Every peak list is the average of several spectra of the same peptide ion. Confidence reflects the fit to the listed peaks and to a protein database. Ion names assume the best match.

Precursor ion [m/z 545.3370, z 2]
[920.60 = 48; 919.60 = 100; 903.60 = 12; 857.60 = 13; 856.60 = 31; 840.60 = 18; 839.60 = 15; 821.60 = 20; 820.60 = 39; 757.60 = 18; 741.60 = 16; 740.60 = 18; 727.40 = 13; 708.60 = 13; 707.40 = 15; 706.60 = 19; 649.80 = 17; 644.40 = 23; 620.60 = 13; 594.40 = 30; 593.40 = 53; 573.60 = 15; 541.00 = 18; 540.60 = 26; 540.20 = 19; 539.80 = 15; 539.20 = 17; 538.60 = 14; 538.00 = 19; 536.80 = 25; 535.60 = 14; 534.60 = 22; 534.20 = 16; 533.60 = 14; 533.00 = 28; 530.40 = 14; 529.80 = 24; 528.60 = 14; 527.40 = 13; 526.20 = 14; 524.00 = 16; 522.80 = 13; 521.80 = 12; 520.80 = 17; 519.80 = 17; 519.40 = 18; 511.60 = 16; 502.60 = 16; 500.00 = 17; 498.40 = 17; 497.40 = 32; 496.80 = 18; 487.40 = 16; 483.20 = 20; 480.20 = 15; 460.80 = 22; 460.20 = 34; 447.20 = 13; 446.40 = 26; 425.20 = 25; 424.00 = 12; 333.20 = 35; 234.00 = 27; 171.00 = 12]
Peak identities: 333.20 y3 +VSK; 446.40 y4 +L; 593.40 y5 +F; 706.60 y6 +L; 820.60 y7 +N; 919.60 y8 +V; 460.20 y8++; 497.40 b5; 644.40 b6 +F; 757.60 b7 +L; 856.60 b8 +V; 839.60 b8-NH3; 821.60 y7 isotope; 857.60 b8 isotope; 920.60 y8 isotope
Peptide: AVVNLFLVSK - 0.99
Modified residues: none; Chemical formula: C52H88N12O13; Intensity explained: 38%; Cleavages seen: 7 of 9; Order not shown by the fragments: A1-V2, S9-K10

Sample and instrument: The specimen is from Danio rerio. Spectra were acquired by CID fragmentation. The fragment scans are low resolution (about ±0.5 m/z).